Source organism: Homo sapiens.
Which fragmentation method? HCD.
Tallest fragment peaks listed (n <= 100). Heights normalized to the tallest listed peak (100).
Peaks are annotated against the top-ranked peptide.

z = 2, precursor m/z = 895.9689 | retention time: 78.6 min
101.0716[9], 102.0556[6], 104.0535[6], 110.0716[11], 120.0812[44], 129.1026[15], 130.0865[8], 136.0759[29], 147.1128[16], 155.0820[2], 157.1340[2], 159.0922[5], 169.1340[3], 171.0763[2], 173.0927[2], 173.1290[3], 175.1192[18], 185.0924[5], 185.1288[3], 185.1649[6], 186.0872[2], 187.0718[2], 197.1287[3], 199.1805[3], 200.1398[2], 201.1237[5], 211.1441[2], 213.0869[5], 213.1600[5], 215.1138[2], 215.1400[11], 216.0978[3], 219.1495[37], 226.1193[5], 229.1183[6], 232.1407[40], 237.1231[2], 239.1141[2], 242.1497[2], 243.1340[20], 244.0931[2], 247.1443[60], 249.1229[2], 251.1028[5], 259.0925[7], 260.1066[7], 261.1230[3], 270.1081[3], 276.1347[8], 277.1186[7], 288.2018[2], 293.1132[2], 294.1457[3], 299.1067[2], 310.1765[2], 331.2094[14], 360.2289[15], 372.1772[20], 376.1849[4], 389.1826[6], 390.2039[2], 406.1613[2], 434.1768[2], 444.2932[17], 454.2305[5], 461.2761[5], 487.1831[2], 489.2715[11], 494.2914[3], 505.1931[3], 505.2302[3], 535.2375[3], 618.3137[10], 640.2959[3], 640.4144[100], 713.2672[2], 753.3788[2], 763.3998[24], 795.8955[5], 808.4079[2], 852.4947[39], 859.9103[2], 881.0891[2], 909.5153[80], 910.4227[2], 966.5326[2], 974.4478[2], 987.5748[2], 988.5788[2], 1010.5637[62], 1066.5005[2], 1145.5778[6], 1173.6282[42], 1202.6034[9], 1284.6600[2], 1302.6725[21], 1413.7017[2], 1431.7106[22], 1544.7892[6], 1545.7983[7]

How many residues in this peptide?
The peptide has 16 residues.

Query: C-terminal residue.
R, that is, arginine.

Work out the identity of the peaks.
175.1192: y_1 +R
232.1407: y_2 +G
331.2094: y_3 +V
444.2932: y_4 +L
640.4144: y_6 +PV
852.4947: y_8 +PD
909.5153: y_9 +G
1010.5637: y_10 +T
1173.6282: y_11 +Y
1302.6725: y_12 +E
1431.7106: y_13 +E
1544.7892: y_14 +I
247.1443: b_2 +FV
360.2289: b_3 +I
489.2715: b_4 +E
618.3137: b_5 +E
215.1138: y_2-NH3
1284.6600: y_12-H2O
1413.7017: y_13-H2O
219.1495: a_2
461.2761: a_4
155.0820: GP internal
169.1340: PV-CO internal
185.0924: PD-CO internal
185.1649: VI-CO internal
197.1287: PV internal
213.0869: PD internal
213.1600: VI internal
215.1400: IE-CO internal
243.1340: IE internal
259.0925: EE internal
270.1081: GPD internal
293.1132: EY internal
372.1772: IEE internal
535.2375: IEEY internal
102.0556: imm(E)
120.0812: imm(F)
136.0759: imm(Y)
1545.7983: y_14 isotope

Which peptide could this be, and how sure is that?
FVIEEYTGPDPVLVGR [99%]

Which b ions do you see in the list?
b2, b3, b4 and b5.